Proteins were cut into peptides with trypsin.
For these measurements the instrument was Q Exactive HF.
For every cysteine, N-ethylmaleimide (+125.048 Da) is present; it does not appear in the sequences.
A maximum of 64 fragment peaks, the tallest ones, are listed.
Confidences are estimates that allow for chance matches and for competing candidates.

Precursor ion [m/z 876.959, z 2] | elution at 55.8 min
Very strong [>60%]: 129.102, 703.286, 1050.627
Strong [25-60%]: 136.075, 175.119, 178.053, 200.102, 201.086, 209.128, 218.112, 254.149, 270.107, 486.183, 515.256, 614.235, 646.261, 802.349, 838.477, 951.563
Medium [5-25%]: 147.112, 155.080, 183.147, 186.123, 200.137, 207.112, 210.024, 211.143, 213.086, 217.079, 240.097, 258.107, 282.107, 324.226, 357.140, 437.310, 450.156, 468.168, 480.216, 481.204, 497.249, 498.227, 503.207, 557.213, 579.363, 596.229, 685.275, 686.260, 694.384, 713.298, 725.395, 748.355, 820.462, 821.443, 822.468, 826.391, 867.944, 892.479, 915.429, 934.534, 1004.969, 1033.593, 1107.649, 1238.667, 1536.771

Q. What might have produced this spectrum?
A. GKNSQPLLLVGPDSEQA (confident, 99%)

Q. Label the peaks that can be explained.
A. {"218.112": "y2+", "646.261": "y6+", "703.286": "y7+", "802.349": "y8+", "915.429": "y9+", "1238.667": "y12+", "186.123": "b2+", "515.256": "b5+", "725.395": "b7+", "838.477": "b8+", "951.563": "b9+", "1050.627": "b10+", "1107.649": "b11+", "200.102": "y2-H2O+", "201.086": "y2-NH3+", "685.275": "y7-H2O+", "686.260": "y7-NH3+", "497.249": "b5-H2O+", "498.227": "b5-NH3+", "820.462": "b8-H2O+", "821.443": "b8-NH3+", "934.534": "b9-NH3+", "1033.593": "b10-NH3+", "867.944": "precursor-H2O++", "155.080": "int GP", "183.147": "int PL-CO", "211.143": "int PL", "213.086": "int PD", "217.079": "int SE", "240.097": "int EQ-H2O", "254.149": "int VGP", "258.107": "int EQ", "270.107": "int GPD", "324.226": "int PLL", "357.140": "int GPDS", "437.310": "int PLLL"}

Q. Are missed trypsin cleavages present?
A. 1 left uncut: after K2.